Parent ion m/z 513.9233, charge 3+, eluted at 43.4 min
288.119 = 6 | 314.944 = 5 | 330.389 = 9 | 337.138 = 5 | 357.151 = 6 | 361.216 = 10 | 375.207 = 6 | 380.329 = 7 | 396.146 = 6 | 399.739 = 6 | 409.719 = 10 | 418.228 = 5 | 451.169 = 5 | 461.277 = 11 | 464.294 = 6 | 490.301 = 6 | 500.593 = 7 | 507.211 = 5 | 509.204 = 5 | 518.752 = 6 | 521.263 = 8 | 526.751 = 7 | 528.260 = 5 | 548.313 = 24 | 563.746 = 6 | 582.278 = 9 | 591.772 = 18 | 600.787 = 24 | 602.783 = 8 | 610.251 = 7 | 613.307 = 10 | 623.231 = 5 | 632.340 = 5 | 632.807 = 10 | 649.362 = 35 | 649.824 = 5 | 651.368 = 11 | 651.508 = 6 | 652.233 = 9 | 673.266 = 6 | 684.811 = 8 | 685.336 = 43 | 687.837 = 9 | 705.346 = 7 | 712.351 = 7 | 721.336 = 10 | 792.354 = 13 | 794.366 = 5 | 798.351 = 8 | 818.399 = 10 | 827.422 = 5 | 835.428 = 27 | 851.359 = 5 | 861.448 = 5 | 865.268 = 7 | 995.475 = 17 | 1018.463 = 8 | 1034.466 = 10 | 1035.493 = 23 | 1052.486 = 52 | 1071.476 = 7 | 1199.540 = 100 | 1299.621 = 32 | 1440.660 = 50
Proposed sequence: VAAVFGC[Carbamidomethyl]WTSASRK (secure)
PTMs: carbamidomethylation on C7
Chemical formula: C68H106N20O19S
Mass error: -11.9 ppm
Explained intensity: 47%
Bonds covered: 9 of 13
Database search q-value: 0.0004
Precursor neutral mass: 1538.748 Da
Residues whose order the peaks leave open: V1-A2, A11-K14
Ions assigned: 461.277 -> y4; 548.313 -> y5 +S; 649.362 -> y6 +T; 835.428 -> y7 +W; 418.228 -> y7²⁺; 995.475 -> y8 +C[Carbamidomethyl]; 1052.486 -> y9 +G; 526.751 -> y9²⁺; 1199.540 -> y10 +F; 649.824 -> y11²⁺ +V; 685.336 -> y12²⁺ +A; 705.346 -> b7; 632.340 -> y6-NH3; 409.719 -> y7-NH3²⁺; 1034.466 -> y9-H2O; 591.772 -> y10-NH3²⁺; 712.351 -> y13-NH3²⁺

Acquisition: Enzymatic digestion was performed using trypsin. The instrument in this experiment was timsTOF Pro.